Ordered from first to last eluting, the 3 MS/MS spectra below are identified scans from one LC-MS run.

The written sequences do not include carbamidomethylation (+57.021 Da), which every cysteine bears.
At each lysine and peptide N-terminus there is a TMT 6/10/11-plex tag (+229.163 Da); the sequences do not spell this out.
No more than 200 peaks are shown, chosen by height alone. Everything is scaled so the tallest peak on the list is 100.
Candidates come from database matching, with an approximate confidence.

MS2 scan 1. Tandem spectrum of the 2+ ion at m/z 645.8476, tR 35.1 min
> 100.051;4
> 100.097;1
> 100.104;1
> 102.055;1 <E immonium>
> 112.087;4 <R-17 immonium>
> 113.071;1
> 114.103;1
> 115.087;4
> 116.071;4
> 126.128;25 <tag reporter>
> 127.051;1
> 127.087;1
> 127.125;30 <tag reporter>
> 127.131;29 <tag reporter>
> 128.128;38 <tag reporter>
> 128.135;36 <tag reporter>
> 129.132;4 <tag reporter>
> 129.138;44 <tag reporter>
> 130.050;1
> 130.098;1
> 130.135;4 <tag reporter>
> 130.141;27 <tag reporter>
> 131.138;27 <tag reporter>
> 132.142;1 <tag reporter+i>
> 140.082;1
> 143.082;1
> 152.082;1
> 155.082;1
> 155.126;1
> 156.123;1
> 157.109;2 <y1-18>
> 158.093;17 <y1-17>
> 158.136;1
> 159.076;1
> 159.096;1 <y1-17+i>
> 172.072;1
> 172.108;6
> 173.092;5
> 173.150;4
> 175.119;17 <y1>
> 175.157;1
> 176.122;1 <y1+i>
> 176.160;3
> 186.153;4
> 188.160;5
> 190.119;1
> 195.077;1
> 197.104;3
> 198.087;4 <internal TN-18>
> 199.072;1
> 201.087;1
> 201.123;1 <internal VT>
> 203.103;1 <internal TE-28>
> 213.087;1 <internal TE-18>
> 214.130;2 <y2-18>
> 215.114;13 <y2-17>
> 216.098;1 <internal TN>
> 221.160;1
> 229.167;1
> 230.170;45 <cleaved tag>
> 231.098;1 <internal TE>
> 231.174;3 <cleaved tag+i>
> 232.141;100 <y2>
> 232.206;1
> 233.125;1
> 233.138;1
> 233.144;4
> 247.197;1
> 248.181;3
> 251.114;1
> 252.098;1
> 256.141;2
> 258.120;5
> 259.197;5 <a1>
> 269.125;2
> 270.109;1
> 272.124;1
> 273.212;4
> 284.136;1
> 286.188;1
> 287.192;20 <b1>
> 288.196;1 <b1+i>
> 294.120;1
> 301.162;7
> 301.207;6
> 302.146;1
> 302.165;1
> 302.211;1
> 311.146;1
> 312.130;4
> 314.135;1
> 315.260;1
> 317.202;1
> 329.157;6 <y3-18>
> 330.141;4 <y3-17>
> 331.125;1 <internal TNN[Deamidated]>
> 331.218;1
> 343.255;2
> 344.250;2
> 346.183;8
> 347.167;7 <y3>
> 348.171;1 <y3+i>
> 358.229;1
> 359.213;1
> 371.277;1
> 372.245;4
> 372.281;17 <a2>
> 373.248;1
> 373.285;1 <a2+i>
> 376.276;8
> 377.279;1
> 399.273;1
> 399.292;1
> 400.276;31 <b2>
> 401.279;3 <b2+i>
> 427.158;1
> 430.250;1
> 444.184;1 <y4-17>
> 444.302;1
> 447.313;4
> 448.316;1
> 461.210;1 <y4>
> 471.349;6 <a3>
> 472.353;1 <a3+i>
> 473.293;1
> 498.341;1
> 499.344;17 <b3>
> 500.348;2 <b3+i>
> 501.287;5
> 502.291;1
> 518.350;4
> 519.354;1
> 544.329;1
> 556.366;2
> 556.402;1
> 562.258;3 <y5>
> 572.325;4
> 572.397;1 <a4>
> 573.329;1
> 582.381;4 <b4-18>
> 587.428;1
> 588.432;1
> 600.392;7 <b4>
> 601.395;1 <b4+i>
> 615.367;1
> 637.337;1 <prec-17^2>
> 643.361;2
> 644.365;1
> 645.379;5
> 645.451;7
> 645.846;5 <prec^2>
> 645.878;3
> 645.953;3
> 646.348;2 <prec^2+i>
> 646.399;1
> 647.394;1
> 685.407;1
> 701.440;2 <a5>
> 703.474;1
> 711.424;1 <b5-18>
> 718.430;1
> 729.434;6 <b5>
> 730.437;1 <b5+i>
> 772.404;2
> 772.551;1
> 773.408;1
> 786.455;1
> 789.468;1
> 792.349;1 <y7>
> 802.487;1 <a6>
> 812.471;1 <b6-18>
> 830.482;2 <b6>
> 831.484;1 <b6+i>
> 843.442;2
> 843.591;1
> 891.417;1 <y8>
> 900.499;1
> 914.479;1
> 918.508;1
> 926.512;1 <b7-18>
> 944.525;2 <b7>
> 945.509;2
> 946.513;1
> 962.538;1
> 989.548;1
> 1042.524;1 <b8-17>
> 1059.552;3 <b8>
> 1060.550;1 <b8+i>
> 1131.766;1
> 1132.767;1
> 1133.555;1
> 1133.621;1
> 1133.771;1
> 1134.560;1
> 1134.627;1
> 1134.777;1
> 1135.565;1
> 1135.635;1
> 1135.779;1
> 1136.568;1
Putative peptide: GLVTETNN[Deamidated]GR 0.99
Mods: deamidation on N8; Calculated monoisotopic mass: 1289.6778 Da; Protein: Light harvesting protein (Lhcf14, R1EIA6); Protein's organism: Emiliania huxleyi

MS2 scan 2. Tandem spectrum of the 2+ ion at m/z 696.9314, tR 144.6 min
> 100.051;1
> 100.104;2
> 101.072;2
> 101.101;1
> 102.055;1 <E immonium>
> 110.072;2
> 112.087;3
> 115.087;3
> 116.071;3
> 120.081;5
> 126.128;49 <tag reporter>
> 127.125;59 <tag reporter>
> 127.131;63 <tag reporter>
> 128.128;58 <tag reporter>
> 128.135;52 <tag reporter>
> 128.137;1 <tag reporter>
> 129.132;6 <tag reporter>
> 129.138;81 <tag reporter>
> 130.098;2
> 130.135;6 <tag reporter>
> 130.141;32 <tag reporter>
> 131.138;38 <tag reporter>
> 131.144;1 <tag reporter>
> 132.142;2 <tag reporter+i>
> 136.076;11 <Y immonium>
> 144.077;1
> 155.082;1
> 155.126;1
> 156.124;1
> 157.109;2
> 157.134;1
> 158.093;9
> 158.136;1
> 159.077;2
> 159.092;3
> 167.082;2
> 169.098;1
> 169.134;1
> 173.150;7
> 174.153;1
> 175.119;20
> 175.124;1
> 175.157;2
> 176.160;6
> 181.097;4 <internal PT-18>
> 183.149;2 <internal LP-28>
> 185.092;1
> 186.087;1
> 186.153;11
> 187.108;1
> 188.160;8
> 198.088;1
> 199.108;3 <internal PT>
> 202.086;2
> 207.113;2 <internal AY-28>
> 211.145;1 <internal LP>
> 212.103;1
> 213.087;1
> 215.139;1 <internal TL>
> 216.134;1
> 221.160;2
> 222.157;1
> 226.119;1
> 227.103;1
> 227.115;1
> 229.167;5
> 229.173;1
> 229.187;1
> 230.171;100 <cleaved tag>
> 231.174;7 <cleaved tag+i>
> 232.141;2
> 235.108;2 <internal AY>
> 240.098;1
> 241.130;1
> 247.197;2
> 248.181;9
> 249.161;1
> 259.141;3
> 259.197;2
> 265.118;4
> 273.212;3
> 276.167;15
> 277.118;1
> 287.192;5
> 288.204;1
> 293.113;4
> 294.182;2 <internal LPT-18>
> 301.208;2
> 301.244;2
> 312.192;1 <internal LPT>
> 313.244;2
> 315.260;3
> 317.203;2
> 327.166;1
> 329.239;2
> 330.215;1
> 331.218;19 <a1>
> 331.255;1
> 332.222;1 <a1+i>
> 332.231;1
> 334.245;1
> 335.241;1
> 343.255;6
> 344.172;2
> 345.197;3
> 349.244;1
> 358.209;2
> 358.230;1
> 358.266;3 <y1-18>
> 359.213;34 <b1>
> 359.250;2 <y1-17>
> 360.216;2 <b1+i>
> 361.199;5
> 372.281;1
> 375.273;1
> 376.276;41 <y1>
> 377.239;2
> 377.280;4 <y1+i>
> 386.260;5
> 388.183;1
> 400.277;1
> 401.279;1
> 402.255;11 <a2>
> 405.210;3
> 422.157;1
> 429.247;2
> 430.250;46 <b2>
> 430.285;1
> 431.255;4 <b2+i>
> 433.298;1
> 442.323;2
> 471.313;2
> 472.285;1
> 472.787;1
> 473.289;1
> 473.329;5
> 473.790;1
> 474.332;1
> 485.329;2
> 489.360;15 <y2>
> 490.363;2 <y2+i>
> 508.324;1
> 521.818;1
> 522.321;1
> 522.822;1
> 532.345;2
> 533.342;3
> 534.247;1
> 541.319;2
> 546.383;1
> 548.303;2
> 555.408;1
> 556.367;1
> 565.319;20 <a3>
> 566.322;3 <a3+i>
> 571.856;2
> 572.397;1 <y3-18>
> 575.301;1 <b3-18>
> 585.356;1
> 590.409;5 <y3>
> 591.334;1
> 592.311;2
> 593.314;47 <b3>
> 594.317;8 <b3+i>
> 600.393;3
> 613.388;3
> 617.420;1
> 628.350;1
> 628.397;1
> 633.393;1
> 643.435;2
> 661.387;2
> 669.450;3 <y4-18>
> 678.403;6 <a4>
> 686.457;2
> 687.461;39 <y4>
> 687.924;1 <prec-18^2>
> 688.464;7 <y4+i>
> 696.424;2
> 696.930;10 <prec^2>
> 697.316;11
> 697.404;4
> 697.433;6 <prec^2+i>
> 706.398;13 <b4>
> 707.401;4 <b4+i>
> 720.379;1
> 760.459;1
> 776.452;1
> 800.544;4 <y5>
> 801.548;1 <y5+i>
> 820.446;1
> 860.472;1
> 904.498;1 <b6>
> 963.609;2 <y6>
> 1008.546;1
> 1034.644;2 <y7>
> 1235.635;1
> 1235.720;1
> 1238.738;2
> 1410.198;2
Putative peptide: EAYLPTLK 0.99
Mods: only the fixed ones; Calculated monoisotopic mass: 1391.8430 Da; Protein: Uncharacterized protein (EMIHUDRAFT_114164, R1D0V2); Protein's organism: Emiliania huxleyi; Termini: one end was not made by the enzyme

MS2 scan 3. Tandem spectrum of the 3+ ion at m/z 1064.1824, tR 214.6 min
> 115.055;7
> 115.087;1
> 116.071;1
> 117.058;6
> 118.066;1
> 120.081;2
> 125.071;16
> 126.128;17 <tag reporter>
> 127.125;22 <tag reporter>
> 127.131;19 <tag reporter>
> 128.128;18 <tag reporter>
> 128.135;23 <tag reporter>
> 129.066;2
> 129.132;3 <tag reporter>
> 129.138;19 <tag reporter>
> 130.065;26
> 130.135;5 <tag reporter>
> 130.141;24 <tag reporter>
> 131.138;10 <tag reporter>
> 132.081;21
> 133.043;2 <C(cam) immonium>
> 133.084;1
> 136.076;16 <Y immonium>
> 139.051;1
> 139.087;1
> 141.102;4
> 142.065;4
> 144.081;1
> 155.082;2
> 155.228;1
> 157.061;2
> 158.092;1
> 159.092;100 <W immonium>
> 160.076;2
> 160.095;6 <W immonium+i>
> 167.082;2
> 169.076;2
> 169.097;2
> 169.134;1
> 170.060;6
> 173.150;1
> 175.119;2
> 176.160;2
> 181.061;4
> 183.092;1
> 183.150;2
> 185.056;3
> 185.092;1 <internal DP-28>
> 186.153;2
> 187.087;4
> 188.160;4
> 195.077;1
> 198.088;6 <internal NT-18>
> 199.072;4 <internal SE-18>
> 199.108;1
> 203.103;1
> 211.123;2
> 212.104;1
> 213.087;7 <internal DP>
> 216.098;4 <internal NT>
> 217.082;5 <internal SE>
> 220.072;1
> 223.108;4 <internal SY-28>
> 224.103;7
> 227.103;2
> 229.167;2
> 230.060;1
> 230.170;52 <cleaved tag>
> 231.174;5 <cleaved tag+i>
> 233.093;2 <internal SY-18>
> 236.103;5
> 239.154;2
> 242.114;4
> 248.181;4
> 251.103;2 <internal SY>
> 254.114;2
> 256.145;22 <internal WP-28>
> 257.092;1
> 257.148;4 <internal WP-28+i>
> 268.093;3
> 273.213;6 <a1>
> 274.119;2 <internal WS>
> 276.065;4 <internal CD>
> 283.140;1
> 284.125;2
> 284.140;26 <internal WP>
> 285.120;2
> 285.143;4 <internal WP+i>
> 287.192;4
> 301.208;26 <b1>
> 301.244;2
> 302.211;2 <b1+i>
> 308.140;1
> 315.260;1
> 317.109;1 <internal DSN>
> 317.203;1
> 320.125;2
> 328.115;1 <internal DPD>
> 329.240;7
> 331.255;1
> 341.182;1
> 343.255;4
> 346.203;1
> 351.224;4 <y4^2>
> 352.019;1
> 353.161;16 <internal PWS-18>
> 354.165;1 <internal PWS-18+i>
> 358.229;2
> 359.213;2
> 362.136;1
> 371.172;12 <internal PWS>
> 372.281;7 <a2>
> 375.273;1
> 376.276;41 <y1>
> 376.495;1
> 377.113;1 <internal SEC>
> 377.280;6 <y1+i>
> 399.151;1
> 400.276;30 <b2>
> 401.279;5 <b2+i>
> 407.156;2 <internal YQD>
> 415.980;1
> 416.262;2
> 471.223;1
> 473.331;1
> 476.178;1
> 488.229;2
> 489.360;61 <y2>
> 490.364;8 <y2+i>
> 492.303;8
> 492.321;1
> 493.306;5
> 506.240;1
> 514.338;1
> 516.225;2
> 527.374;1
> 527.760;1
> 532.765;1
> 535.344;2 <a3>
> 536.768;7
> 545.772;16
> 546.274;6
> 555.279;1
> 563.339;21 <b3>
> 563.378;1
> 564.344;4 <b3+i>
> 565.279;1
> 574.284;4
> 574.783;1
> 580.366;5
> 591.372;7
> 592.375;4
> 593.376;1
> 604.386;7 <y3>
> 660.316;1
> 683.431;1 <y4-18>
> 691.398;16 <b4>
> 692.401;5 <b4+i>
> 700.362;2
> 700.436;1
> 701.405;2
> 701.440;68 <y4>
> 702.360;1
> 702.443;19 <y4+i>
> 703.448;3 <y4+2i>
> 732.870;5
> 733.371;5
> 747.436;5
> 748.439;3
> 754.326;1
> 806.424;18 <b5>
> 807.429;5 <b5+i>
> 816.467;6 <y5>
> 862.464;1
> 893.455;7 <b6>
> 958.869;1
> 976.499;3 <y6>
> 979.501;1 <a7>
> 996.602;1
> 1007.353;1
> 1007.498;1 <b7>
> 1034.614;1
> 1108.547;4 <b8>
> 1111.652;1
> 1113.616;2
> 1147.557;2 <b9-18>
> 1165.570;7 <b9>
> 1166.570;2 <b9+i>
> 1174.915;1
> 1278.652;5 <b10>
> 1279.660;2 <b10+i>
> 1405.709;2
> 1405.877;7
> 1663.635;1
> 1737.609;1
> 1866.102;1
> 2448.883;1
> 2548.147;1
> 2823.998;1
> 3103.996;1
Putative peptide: AVYQDSNTGLWPWSYSECDPDLK at M+1 0.99
Mods: only the fixed ones; Calculated monoisotopic mass: 3188.5167 Da; Protein: GH16 domain-containing protein (EMIHUDRAFT_450707, R1EMS4); Protein's organism: Emiliania huxleyi

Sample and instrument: Organism(s): Emiliania huxleyi. The protein sample was treated with trypsin for digestion. The mass spectrometer used was Q Exactive HF, with HCD as the fragmentation method.